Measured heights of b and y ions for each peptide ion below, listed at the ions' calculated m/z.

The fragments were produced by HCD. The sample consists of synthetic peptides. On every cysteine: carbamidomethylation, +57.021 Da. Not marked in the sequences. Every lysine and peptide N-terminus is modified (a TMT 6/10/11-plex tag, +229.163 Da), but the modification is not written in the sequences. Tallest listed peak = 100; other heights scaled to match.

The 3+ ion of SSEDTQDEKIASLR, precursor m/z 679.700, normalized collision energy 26
-----
[175.119, 9] "y1"
[523.332, 64] "y7^2"
[648.304, 45] "b4"
[695.399, 100] "y10^2"
[796.414, 9] "b10^2"
[831.933, 18] "b11^2"
[931.991, 18] "b13^2"
[992.437, 27] "b7"
-----

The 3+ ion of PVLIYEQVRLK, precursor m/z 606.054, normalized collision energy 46
-----
[323.234, 2] "y3^2"
[327.223, 4] "b1"
[372.768, 2] "y4^2"
[376.276, 57] "y1"
[426.291, 66] "b2"
[436.798, 10] "y5^2"
[489.360, 45] "y2"
[501.319, 3] "y6^2"
[539.375, 100] "b3"
[582.851, 4] "y7^2"
[639.393, 6] "y8^2"
[645.461, 5] "y3"
[652.460, 59] "b4"
[664.400, 2] "b9^2"
[695.935, 6] "y9^2"
[744.529, 3] "y4"
[745.469, 3] "y10^2"
[815.523, 19] "b5"
[872.588, 11] "y5"
[944.565, 15] "b6"
[1001.630, 14] "y6"
[1072.624, 6] "b7"
[1164.694, 33] "y7"
[1171.692, 3] "b8"
[1277.778, 23] "y8"
[1390.862, 15] "y9"
[1489.930, 10] "y10"
-----

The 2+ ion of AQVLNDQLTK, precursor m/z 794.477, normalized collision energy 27
-----
[301.207, 45] "b1"
[376.276, 51] "y1"
[429.266, 65] "b2"
[477.323, 45] "y2"
[528.334, 77] "b3"
[590.407, 21] "y3"
[641.418, 55] "b4"
[644.377, 5] "y9^2"
[718.466, 100] "y4"
[755.461, 25] "b5"
[833.493, 20] "y5"
[870.488, 94] "b6"
[947.536, 46] "y6"
[998.547, 20] "b7"
[1060.620, 41] "y7"
[1111.631, 15] "b8"
[1159.688, 18] "y8"
[1212.679, 18] "b9"
[1287.747, 15] "y9"
-----

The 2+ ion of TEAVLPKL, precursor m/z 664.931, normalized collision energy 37
-----
[331.218, 14] "b1"
[460.260, 25] "b2"
[489.360, 4] "y2"
[531.298, 29] "b3"
[586.413, 100] "y3"
[599.384, 20] "b7^2"
[630.366, 59] "b4"
[699.497, 29] "y4"
[743.450, 60] "b5"
[798.565, 8] "y5"
[869.602, 12] "y6"
[998.645, 7] "y7"
-----

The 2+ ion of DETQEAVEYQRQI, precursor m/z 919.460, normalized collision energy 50
-----
[132.102, 4] "y1"
[260.160, 2] "y2"
[345.197, 100] "b1"
[416.262, 5] "y3"
[474.240, 49] "b2"
[544.320, 2] "y4"
[575.287, 31] "b3"
[703.346, 36] "b4"
[707.383, 4] "y5"
[832.389, 40] "b5"
[903.426, 19] "b6"
[1002.494, 2] "b7"
[1131.537, 2] "b8"
-----

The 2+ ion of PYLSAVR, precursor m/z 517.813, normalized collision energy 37
-----
[175.119, 100] "y1"
[274.187, 4] "y2"
[327.223, 1] "b1"
[345.224, 4] "y3"
[432.257, 9] "y4"
[490.286, 22] "b2"
[545.341, 10] "y5"
[603.370, 19] "b3"
[690.402, 34] "b4"
[708.404, 10] "y6"
[761.440, 45] "b5"
[860.508, 17] "b6"
-----

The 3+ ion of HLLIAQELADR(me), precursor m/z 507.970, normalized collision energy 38
-----
[184.118, 2] "b1^2"
[189.135, 37] "y1"
[240.660, 13] "b2^2"
[244.645, 2] "y4^2"
[297.202, 21] "b3^2"
[304.162, 7] "y2"
[353.744, 11] "b4^2"
[367.229, 58] "b1"
[375.199, 25] "y3"
[389.263, 4] "b5^2"
[480.313, 100] "b2"
[488.283, 34] "y4"
[517.813, 1] "b7^2"
[593.397, 93] "b3"
[617.325, 33] "y5"
[706.481, 17] "b4"
[745.384, 20] "y6"
[777.518, 10] "b5"
[816.421, 28] "y7"
[929.505, 6] "y8"
-----

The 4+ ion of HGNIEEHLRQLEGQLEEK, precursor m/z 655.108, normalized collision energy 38
-----
[269.650, 12] "b3^2"
[367.229, 7] "b1"
[376.276, 73] "y1"
[439.240, 7] "b9^3"
[455.235, 6] "b6^2"
[481.927, 14] "b10^3"
[505.318, 74] "y2"
[519.621, 6] "b11^3"
[523.764, 7] "b7^2"
[538.294, 18] "b3"
[562.636, 18] "b12^3"
[570.323, 4] "y12^3"
[581.643, 20] "b13^3"
[624.329, 24] "b14^3"
[634.361, 100] "y3"
[651.378, 12] "b4"
[658.357, 11] "b9^2"
[722.386, 8] "b10^2"
[747.445, 23] "y4"
[778.928, 15] "b11^2"
[780.420, 12] "b5"
[786.451, 7] "y11^2"
[843.450, 28] "b12^2"
[854.981, 7] "y12^2"
[871.960, 36] "b13^2"
[909.463, 11] "b6"
[932.525, 6] "y6"
[935.990, 51] "b14^2"
[984.023, 5] "y14^2"
-----

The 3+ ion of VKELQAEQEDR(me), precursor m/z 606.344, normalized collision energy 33
-----
[189.135, 100] "y1"
[304.162, 63] "y2"
[329.239, 8] "b1"
[343.752, 8] "b2^2"
[408.273, 47] "b3^2"
[433.204, 3] "y3"
[464.815, 32] "b4^2"
[528.845, 54] "b5^2"
[561.263, 14] "y4"
[564.363, 26] "b6^2"
[628.884, 45] "b7^2"
[690.305, 7] "y5"
[692.914, 24] "b8^2"
[744.896, 17] "y10^2"
[757.435, 49] "b9^2"
[761.342, 15] "y6"
[814.948, 74] "b10^2"
[889.401, 13] "y7"
[928.623, 3] "b4"
[1002.485, 6] "y8"
[1131.528, 4] "y9"
-----

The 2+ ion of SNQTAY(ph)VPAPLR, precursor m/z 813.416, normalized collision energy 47
-----
[175.119, 100] "y1"
[288.203, 8] "y2"
[317.202, 35] "b1"
[385.256, 60] "y3"
[431.245, 31] "b2"
[456.293, 8] "y4"
[553.346, 45] "y5"
[559.304, 33] "b3"
[652.414, 8] "y6"
[660.351, 37] "b4"
[731.389, 57] "b5"
[895.444, 5] "y7"
[966.481, 4] "y8"
[974.418, 20] "b6"
[1073.487, 4] "b7"
-----